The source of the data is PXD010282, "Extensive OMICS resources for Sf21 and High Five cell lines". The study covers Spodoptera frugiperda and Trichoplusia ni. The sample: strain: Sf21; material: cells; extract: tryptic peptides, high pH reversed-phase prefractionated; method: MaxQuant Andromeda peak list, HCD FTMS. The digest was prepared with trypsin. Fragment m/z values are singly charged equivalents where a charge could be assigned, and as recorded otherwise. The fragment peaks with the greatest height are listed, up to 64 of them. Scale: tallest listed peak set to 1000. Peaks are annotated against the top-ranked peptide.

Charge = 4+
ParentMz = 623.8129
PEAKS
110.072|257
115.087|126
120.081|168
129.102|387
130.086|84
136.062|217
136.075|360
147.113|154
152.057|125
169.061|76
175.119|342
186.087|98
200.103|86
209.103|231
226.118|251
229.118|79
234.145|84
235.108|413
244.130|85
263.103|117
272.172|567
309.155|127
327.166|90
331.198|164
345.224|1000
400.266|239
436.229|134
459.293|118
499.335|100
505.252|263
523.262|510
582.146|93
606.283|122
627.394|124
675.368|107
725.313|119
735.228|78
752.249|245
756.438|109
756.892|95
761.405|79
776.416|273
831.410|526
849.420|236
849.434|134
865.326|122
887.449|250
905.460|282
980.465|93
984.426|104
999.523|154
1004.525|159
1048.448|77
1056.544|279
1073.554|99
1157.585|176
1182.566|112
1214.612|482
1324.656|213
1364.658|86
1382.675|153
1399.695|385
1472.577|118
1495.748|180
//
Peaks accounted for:
| m/z | ion |
|---|---|
| 175.119 | y(1) |
| 272.172 | y(2) |
| 400.266 | y(3) |
| 499.335 | y(4) |
| 627.394 | y(5) |
| 756.438 | y(6) |
| 999.523 | y(8) |
| 1056.544 | y(9) |
| 1157.585 | y(10) |
| 1214.612 | y(11) |
| 1399.695 | y(13) |
| 756.892 | y(14)²⁺ |
| 209.103 | b(2) |
| 436.229 | b(5) |
| 523.262 | b(6) |
| 849.420 | b(9) |
| 980.465 | b(10) |
| 1324.656 | y(12)-H2O |
| 1382.675 | y(13)-NH3 |
| 1495.748 | y(14)-NH3 |
| 505.252 | b(6)-H2O |
| 831.410 | b(9)-H2O |
| 186.087 | int. GQ |
| 226.118 | int. PQ |
| 309.155 | int. PQT-H2O |
| 327.166 | int. PQT |
| 110.072 | imm H |
Ranking:
1. HAVGASPQTMLGQGTGNEEQVKPR (confidence 99%)
Modifications: none
Calculated mass: 2491.2238 Da
Mass error: -0.5 ppm
Backbone bonds with an ion: 16 of 23
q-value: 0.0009
Precursor neutral mass: 2491.222 Da